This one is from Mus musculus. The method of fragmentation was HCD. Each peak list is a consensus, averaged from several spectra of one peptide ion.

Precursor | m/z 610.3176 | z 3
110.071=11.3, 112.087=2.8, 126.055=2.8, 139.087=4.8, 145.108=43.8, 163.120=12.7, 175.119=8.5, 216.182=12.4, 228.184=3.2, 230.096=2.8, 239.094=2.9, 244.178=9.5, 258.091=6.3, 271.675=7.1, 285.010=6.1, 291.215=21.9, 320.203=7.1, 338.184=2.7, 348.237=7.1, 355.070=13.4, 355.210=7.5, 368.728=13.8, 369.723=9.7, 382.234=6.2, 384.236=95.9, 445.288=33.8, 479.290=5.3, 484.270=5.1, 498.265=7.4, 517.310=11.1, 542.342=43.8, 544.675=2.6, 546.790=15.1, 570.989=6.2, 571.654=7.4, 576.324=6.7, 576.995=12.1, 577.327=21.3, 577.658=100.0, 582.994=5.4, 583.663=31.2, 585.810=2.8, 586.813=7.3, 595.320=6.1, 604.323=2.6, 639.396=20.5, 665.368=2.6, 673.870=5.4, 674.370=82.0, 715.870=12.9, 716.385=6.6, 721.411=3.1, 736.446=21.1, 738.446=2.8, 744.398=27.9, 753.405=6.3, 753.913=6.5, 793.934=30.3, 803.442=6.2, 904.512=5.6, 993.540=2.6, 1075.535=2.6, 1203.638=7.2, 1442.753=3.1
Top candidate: [iTRAQ4plex]-VGT[Phospho]PTRPC[Carbamidomethyl]PPPPGK[iTRAQ4plex] - confident, 98%
Formula: C72[13C]6H130N21[15N]2O23PS; Calculated monoisotopic mass: 1827.9310 Da; Intensity explained: 67%; Bond coverage: 9 of 13; From protein: Epidermal growth factor receptor substrate 15 (Eps15, P42567); Location: 777-790; Taxon: Mus musculus
Matched peaks: 577.66 precursor-H3PO4+++; 384.24 b3-H3PO4; 674.37 y11++; 542.34 y4; 145.11 cleaved tag; 445.29 y3; 744.40 y13-H3PO4++; 291.22 y1; 736.45 y6; 639.40 y5; 546.79 b9-H3PO4++; 368.73 y6++; 216.18 a1; 369.72 b6-H3PO4++; 244.18 b1; 355.21 int PTR; 498.27 b8-H3PO4++; 271.68 y4++; 348.24 y2; 320.20 y5++; 258.09 int PC[Carbamidomethyl]; 595.32 b10-H3PO4++; 230.10 int PC[Carbamidomethyl]-CO; 112.09 R-NH3 immonium; 993.54 y8; 665.37 y11-H2O++